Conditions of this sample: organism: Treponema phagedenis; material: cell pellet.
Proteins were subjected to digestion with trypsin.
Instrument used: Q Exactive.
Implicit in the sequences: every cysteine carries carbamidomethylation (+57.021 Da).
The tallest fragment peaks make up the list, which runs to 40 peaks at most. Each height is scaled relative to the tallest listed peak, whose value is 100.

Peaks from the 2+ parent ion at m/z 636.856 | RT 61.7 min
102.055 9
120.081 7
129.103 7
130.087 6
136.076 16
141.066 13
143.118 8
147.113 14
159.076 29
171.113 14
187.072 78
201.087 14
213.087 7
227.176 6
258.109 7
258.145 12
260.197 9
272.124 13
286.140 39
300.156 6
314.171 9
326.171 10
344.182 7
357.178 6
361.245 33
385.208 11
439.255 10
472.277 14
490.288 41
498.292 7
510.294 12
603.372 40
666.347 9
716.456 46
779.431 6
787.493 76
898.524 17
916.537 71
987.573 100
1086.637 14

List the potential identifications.
GEVAEALIETLK [confident, 99%]

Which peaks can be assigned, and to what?
147.113 = y1 | 260.197 = y2 | 361.245 = y3 | 490.288 = y4 | 603.372 = y5 | 716.456 = y6 | 787.493 = y7 | 916.537 = y8 | 987.573 = y9 | 1086.637 = y10 | 187.072 = b2 | 286.140 = b3 | 357.178 = b4 | 129.103 = y1-H2O | 130.087 = y1-NH3 | 472.277 = y4-H2O | 898.524 = y8-H2O | 159.076 = a2 | 258.145 = a3 | 143.118 = int(VA-CO) | 171.113 = int(VA) | 201.087 = int(AE) | 227.176 = int(LI) | 272.124 = int(AEA) | 300.156 = int(EVA) | 314.171 = int(EAL) | 326.171 = int(IET-H2O) | 344.182 = int(IET) | 385.208 = int(AEAL) | 102.055 = Imm-E

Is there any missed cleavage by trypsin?
No site was missed.

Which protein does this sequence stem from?
Glutathione hydrolase proenzyme (ggt, A0A0B7GPJ9, Treponema phagedenis), residues 263 to 274.

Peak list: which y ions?
y1, y2, y3, y4, y5, y6, y7, y8, y9 and y10.

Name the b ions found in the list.
b2, b3 and b4.